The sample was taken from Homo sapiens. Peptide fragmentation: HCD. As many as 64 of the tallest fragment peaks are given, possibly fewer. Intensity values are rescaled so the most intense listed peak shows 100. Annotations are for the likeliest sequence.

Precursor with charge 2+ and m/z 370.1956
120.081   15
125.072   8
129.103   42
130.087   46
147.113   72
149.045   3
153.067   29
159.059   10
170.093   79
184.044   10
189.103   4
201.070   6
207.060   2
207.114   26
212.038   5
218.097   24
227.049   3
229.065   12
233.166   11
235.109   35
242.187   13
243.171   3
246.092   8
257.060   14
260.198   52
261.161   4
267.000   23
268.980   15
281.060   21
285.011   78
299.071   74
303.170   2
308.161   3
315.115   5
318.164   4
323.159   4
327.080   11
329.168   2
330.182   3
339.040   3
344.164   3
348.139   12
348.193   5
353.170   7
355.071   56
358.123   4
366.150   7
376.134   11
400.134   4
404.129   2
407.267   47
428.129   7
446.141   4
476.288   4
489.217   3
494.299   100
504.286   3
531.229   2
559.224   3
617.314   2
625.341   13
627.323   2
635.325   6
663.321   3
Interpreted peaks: 494.299 [y4], 147.113 [y1], 260.198 [y2], 407.267 [y3], 130.087 [y1-17], 129.103 [y1-18], 218.097 [a2], 120.081 [Imm-F], 242.187 [y2-18], 625.341 [y5], 229.065 [b2-17], 348.139 [internal-MSF-18], 246.092 [b2], 366.150 [internal-MSF], 348.193 [internal-SFL], 315.115 [b3-18], 476.288 [y4-18], 243.171 [y2-17], 330.182 [internal-SFL-18]
Likeliest peptide: NMSFLK (high)
Formula: C33H54N8O9S
Calculated mass: 738.3734 Da
Intensity explained: 44%
Measured neutral mass: 738.377 Da